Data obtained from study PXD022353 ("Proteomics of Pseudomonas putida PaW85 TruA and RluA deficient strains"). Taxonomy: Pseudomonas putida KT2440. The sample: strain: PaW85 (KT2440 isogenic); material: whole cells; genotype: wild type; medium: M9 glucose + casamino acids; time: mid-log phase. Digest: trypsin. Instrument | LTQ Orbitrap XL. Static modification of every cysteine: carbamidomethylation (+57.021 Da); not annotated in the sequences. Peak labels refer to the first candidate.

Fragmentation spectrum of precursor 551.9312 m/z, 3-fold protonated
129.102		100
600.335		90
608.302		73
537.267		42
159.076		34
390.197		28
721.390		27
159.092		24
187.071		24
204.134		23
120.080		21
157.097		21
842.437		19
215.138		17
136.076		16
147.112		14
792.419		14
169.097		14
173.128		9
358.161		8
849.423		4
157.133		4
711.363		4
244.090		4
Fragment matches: 147.112 = y(1)+ | 204.134 = y(2)+ | 390.197 = y(4)+ | 537.267 = y(5)+ | 608.302 = y(6)+ | 721.390 = y(7)+ | 792.419 = y(8)+ | 187.071 = b(2)+ | 129.102 = y(1)-H2O+ | 159.076 = a(2)+ | 215.138 = internal-LT | 244.090 = internal-DQ | 120.080 = imm(F)
Proposed sequence: DAMSLTDQAIAFGEGK, high, 99%
Modified residues: none
Elemental formula: C70H112N18O26S
Calculated mass: 1652.7716 Da
Mass error: +0.1 ppm
Explained intensity: 66%
Bond coverage: 8 of 15
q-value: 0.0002
Protein match: DNA polymerase III subunit gamma/tau (dnaX, Q88F30)
Position in protein: 216-231
Neutral mass: 1652.772 Da